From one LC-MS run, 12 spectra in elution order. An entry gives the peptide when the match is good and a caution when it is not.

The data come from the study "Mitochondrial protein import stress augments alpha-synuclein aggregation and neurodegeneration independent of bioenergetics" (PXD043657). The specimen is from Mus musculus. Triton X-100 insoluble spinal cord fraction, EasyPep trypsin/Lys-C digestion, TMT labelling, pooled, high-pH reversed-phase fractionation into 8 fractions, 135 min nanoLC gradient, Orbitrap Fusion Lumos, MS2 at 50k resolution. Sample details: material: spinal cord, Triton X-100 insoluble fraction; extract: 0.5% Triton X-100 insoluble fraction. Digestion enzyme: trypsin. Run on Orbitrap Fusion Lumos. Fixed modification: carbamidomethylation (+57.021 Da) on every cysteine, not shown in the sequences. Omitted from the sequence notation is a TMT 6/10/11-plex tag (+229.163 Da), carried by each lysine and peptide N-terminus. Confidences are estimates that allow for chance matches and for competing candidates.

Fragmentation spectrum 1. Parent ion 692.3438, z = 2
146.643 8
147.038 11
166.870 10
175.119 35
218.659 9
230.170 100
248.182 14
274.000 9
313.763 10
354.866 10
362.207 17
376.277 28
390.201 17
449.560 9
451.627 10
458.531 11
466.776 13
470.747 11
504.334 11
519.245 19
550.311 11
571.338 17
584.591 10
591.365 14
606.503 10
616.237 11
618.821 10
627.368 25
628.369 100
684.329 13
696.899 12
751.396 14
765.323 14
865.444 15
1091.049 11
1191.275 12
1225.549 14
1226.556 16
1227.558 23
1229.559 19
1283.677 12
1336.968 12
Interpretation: CENCSGAK
Match probability: 99%
Chemical formula: C49[13C]8H96N14[15N]2O19S2
Bond coverage: 6 of 7
Source protein: DnaJ homolog subfamily A member 4 (Dnaja4, Q9JMC3)
Fragment ions:
230.170: cleaved tag
362.207: a1
376.277: y1
390.201: b1
504.334: y3
519.245: b2
591.365: y4
751.396: y5
865.444: y6

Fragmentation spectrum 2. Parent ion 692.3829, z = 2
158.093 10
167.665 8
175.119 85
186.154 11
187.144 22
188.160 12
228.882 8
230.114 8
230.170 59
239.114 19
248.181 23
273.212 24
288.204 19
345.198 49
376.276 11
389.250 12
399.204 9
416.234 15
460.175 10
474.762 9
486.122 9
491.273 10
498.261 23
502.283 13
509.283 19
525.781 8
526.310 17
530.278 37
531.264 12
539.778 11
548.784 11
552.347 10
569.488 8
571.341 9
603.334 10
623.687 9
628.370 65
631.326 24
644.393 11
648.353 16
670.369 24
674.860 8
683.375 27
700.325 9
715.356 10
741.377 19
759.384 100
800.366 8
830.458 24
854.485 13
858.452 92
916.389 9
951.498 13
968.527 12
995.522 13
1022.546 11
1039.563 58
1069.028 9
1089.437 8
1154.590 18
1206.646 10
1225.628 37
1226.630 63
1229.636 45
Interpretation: DANTQVHTLR
Match probability: 99%
Chemical formula: C55[13C]4H99N18[15N]O19
Bond coverage: 9 of 9
Source protein: Formin-like protein 2 (Fmnl2, A2APV2)
Fragment ions:
158.093: y1-NH3
175.119: y1
230.114: int. TQ
230.170: cleaved tag
239.114: int. HT
288.204: y2
345.198: b1
389.250: y3
416.234: b2
498.261: b7^2+
502.283: a3
509.283: y4-NH3
526.310: y4
530.278: b3
539.778: b8-H2O^2+
548.784: b8^2+
603.334: a4
631.326: b4
683.375: precursor-H2O^2+
741.377: b5-H2O
759.384: b5
830.458: a6
854.485: y7
858.452: b6
951.498: y8-NH3
968.527: y8
1022.546: y9-NH3
1039.563: y9

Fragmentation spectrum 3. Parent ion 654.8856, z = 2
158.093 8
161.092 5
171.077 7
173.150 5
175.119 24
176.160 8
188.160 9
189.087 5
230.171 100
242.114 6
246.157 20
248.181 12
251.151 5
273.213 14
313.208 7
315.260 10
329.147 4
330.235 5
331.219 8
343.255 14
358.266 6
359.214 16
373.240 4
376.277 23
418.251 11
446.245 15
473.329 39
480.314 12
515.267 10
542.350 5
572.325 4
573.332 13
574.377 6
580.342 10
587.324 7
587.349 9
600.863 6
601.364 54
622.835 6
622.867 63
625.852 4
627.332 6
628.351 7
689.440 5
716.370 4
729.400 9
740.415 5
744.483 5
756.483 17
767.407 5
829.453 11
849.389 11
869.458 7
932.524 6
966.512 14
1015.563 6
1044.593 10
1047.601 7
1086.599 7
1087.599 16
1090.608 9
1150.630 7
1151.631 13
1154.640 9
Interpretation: LHLEGQQVR
Match probability: 90%
Chemical formula: C54[13C]4H98N17[15N]O16
Bond coverage: 5 of 8
Source protein: Unconventional myosin-XVIIIa (Myo18a, Q9JMH9)
Fragment ions:
158.093: y1-NH3
175.119: y1
230.171: cleaved tag
315.260: a1
343.255: b1
480.314: b2
587.324: y5
716.370: y6
829.453: y7
966.512: y8

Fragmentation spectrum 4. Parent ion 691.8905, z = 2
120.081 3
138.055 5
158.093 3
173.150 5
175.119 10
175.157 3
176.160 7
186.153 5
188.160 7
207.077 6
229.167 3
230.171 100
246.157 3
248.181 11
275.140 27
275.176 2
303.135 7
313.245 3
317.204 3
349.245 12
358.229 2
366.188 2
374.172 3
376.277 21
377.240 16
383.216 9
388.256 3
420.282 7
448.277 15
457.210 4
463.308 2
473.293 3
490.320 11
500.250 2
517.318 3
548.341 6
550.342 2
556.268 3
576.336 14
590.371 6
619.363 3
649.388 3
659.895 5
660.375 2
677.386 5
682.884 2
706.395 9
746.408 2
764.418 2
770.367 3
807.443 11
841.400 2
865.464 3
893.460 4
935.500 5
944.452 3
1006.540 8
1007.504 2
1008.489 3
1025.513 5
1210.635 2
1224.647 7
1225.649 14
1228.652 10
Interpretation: FAQTSENK
Match probability: 99%
Chemical formula: C55[13C]8H101N13[15N]2O19
Bond coverage: 7 of 7
Source protein: RING finger and SPRY domain-containing protein 1 (Rspry1, Q8BVR6)
Fragment ions:
120.081: F immonium
230.171: cleaved tag
349.245: a1
376.277: y1
377.240: b1
420.282: a2
448.277: b2
473.293: y2-NH3
490.320: y2
548.341: a3
576.336: b3
619.363: y3
649.388: a4
677.386: b4
682.884: precursor-H2O^2+
706.395: y4
746.408: b5-H2O
764.418: b5
807.443: y5
865.464: a6
893.460: b6
935.500: y6
1006.540: y7
1007.504: b7

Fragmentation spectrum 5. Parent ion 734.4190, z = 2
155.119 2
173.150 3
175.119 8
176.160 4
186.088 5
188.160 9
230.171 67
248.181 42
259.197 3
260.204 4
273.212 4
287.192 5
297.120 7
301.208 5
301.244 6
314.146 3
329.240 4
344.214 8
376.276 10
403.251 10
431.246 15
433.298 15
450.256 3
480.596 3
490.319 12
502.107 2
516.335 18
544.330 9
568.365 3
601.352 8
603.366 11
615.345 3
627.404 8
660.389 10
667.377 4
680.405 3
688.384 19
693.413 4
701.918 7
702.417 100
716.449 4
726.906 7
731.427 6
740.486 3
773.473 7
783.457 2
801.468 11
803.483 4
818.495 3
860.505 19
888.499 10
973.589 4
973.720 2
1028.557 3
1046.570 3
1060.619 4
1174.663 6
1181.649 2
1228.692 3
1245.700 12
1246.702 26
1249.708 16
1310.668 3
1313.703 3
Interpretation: GGSLGSLSM[+15.9949]GK
Match probability: 99%
Chemical formula: C56[13C]8H112N14[15N]2O20S
Bond coverage: 10 of 10
Source protein: Coiled-coil domain-containing protein 136 (Ccdc136, Q3TVA9)
Fragment ions:
230.171: cleaved tag
259.197: a1
287.192: b1
344.214: b2
376.276: y1
403.251: a3
431.246: b3
433.298: y2
516.335: a4
544.330: b4
601.352: b5
603.366: y4-CH4SO
660.389: a6
688.384: b6
702.417: precursor-CH4SO^2+
716.449: y5-CH4SO
773.473: a7
783.457: b7-H2O
801.468: b7
803.483: y6-CH4SO
860.505: a8
888.499: b8
973.589: y8-CH4SO
1028.557: b10-CH4SO
1060.619: y9-CH4SO
1181.649: y10

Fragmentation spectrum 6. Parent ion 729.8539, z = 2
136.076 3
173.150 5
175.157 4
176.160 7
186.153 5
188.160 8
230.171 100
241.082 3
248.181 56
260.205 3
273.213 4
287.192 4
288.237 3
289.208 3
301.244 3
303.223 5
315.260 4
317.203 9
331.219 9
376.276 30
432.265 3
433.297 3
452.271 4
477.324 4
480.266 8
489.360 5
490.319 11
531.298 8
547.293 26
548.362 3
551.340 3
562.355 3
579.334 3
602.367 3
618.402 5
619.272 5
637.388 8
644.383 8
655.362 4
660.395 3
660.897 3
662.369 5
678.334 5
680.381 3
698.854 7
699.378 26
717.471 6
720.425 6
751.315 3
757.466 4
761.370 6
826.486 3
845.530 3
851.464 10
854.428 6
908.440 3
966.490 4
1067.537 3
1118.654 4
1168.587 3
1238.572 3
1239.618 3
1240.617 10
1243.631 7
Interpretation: NCDM[+15.9949]MWK
Match probability: 50%
Competing matches: NCDMM[+15.9949]WK 40%
Same sequence; the site is what is uncertain.
Source protein: Dihydropteridine reductase (Qdpr, Q8BVI4)
Fragment ions (first sequence):
230.171: cleaved tag
376.276: y1
562.355: y2
619.272: b3

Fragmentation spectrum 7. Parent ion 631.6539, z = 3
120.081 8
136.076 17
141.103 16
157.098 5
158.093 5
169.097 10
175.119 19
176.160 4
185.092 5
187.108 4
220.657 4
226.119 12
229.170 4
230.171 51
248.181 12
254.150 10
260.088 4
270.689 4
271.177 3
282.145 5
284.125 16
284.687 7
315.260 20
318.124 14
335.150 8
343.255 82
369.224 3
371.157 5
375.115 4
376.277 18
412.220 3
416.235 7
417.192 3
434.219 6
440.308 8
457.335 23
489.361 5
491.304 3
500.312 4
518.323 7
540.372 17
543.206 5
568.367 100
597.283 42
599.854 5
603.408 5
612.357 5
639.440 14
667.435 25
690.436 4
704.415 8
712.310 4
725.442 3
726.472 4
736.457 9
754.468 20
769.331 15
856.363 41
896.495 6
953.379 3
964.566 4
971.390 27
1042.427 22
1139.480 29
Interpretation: LPQVSPADSGDYVCR
Match probability: 99%
Chemical formula: C78[13C]4H130N21[15N]O27S
Bond coverage: 14 of 14
Source protein: Basement membrane-specific heparan sulfate proteoglycan core protein (Hspg2, E9PZ16)
Fragment ions:
136.076: Y immonium
141.103: int. PA-CO
157.098: int. SP-CO
158.093: y1-NH3
169.097: int. PA
175.119: y1
185.092: int. SP
187.108: int. VS
226.119: int. PQ
230.171: cleaved tag
260.088: int. DSG
284.125: int. PAD
315.260: a1
318.124: y2-NH3
335.150: y2
343.255: b1
371.157: int. SPAD
375.115: int. DSGD
412.220: int. PQVS
417.192: y3-NH3
434.219: y3
440.308: b2
540.372: a3
543.206: int. PADSGD
568.367: b3
597.283: y4
639.440: a4
667.435: b4
712.310: y5
726.472: a5
736.457: b5-H2O
754.468: b5
769.331: y6
856.363: y7
953.379: y8-H2O
971.390: y8
1042.427: y9
1139.480: y10

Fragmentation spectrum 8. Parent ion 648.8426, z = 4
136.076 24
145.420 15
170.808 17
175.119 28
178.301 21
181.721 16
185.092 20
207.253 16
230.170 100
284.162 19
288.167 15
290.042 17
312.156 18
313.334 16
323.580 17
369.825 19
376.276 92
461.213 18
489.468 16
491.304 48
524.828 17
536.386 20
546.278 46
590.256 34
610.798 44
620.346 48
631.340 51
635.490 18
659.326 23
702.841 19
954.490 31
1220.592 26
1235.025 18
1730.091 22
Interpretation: HTYPPEHEPSVLENLEDK
Match probability: 99%
Chemical formula: C110[13C]8H180N26[15N]2O37
Bond coverage: 9 of 17
Source protein: Phosphatidylinositol 4,5-bisphosphate 3-kinase catalytic subunit beta isoform (Pik3cb, Q8BTI9)
Fragment ions:
136.076: Y immonium
185.092: int. PS
230.170: cleaved tag
284.162: int. PSV
376.276: y1
461.213: int. PPEH
491.304: y2
546.278: b7^2+
590.256: int. PPEHE
610.798: b8^2+
620.346: y3
631.340: b3
659.326: b9^2+
702.841: b10^2+
954.490: b6
1220.592: b8

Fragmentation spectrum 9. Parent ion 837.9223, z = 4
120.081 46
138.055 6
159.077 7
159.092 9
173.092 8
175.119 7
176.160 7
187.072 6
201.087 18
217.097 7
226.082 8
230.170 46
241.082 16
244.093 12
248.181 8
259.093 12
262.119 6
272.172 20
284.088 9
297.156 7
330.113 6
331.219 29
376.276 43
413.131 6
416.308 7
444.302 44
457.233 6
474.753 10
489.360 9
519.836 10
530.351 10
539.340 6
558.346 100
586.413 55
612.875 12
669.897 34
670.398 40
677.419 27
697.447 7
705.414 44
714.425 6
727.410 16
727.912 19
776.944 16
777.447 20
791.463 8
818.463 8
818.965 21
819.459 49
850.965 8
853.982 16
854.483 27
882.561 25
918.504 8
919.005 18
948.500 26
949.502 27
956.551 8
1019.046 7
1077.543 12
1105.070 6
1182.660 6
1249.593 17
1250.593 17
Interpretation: TLNFNEEGDAEEAM[+15.9949]VDNWRPAQPLK
Match probability: 99%
Chemical formula: C140[13C]8H228N36[15N]2O48S
Bond coverage: 17 of 24
Source protein: Carbonic anhydrase 2 (Ca2, P00920)
Fragment ions:
120.081: F immonium
159.077: int. EG-CO
159.092: W immonium
173.092: int. AE-CO
187.072: int. EG
201.087: int. AE
226.082: int. NE-H2O
230.170: cleaved tag
241.082: int. EE-H2O
244.093: int. NE
259.093: int. EE
262.119: int. NF
297.156: int. PAQ
331.219: b1
376.276: y1
416.308: a2
444.302: b2
457.233: int. NWR
489.360: y2
519.836: y7^2+
530.351: a3
558.346: b3
586.413: y3
612.875: y8^2+
669.897: y9^2+
670.398: y9^2+ isotope
677.419: a4
697.447: y4-NH3
705.414: b4
727.410: y10^2+
727.912: y10^2+ isotope
776.944: y11^2+
777.447: y11^2+ isotope
791.463: a5
819.459: b5
882.561: y6
948.500: b6
949.502: b6 isotope
1077.543: b7
1249.593: b9
1250.593: b9 isotope

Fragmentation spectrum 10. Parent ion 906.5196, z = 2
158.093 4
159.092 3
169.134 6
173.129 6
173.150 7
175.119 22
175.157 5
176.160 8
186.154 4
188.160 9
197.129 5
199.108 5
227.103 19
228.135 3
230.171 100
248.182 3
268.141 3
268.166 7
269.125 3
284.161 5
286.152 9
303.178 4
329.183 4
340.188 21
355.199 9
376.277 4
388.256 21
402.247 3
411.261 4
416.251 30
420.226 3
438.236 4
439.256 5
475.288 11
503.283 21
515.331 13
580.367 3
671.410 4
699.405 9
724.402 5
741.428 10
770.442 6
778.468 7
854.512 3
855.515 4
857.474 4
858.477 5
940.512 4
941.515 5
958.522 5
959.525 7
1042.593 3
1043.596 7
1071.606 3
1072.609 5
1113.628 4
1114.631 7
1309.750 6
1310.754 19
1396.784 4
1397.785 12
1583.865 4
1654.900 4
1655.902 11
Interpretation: WSPVASTLPELVQR
Match probability: 99%
Chemical formula: C80[13C]4H135N20[15N]O23
Bond coverage: 11 of 13
Source protein: Dynactin subunit 2 (Dctn2, Q99KJ8)
Fragment ions:
158.093: y1-NH3
159.092: W immonium
175.119: y1
230.171: cleaved tag
268.166: int. PVA
284.161: int. SPV
286.152: y2-NH3
303.178: y2
340.188: int. LPE
355.199: int. SPVA
388.256: a1
402.247: y3
416.251: b1
439.256: int. PELV
475.288: a2
503.283: b2
515.331: y4
671.410: a4
699.405: b4
724.402: y6-NH3
741.428: y6
770.442: b5
854.512: y7
855.515: y7 isotope
857.474: b6
940.512: b7-H2O
941.515: b7-H2O isotope
958.522: b7
1042.593: y9
1071.606: b8
1113.628: y10
1309.750: y12
1396.784: y13

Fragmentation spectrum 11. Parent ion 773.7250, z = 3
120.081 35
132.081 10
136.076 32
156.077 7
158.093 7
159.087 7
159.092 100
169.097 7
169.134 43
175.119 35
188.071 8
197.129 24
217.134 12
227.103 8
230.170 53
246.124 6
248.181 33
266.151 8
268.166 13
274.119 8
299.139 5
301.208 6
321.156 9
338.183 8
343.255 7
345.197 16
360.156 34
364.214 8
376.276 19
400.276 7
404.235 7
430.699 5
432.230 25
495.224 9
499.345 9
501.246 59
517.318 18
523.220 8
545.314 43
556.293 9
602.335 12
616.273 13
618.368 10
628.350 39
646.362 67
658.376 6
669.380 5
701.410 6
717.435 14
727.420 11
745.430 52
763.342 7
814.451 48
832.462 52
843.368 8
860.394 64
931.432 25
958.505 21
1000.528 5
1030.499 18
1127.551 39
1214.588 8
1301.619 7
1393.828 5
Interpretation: DSLTVSWSSPVAPFDYYR
Match probability: 99%
Chemical formula: C105[13C]4H156N23[15N]O32
Bond coverage: 17 of 17
Source protein: Tenascin-R (Tnr, Q8BYI9)
Fragment ions:
120.081: F immonium
136.076: Y immonium
158.093: y1-NH3
159.092: W immonium
169.097: int. AP
169.134: int. PV-CO
175.119: y1
197.129: int. PV
230.170: cleaved tag
246.124: int. SW-CO
268.166: int. PVA
274.119: int. SW
321.156: y2-NH3
338.183: y2
345.197: b1
360.156: int. PFD
404.235: a2
430.699: y6^2+
432.230: b2
501.246: y3
517.318: a3
523.220: int. PFDY
545.314: b3
616.273: y4
618.368: a4
628.350: b4-H2O
646.362: b4
717.435: a5
727.420: b5-H2O
745.430: b5
763.342: y5
814.451: b6-H2O
832.462: b6
843.368: y6-NH3
860.394: y6
931.432: y7
1000.528: b7-H2O
1030.499: y8
1127.551: y9
1214.588: y10
1301.619: y11

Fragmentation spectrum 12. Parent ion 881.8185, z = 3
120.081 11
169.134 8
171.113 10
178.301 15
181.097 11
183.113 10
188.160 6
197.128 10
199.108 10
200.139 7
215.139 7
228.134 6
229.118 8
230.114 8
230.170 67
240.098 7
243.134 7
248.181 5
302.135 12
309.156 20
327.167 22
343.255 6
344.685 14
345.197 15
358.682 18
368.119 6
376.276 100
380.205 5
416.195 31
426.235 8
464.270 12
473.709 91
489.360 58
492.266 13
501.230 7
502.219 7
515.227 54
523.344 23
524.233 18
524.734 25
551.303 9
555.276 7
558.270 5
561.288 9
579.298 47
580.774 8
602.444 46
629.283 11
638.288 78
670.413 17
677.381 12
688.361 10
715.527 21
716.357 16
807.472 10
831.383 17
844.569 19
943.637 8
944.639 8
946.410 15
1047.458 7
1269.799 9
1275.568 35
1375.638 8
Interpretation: DFSHDDTLDVPTQVELLIK
Match probability: 99%
Chemical formula: C113[13C]8H193N25[15N]2O38
Bond coverage: 16 of 18
Source protein: Serine/threonine-protein kinase mTOR (Mtor, Q9JLN9)
Fragment ions:
120.081: F immonium
169.134: int. VP-CO
171.113: int. PT-CO
181.097: int. PT-H2O
197.128: int. VP
199.108: int. PT
200.139: int. QV-CO
215.139: int. TL
228.134: int. QV
229.118: int. LD
230.114: int. TQ
230.170: cleaved tag
243.134: int. EL
309.156: int. PTQ-H2O
327.167: int. PTQ
345.197: b1
358.682: b4^2+
368.119: int. HDD
376.276: y1
416.195: b5^2+
426.235: int. VPTQ
464.270: a2
473.709: b6^2+
489.360: y2
492.266: b2
515.227: b7-H2O^2+
524.233: b7^2+
551.303: a3
555.276: int. PTQVE
561.288: b3-H2O
579.298: b3
580.774: b8^2+
602.444: y3
629.283: b9-H2O^2+
638.288: b9^2+
688.361: a4
715.527: y4
716.357: b4
831.383: b5
844.569: y5
943.637: y6
944.639: y6 isotope
946.410: b6
1047.458: b7
1269.799: y9
1275.568: b9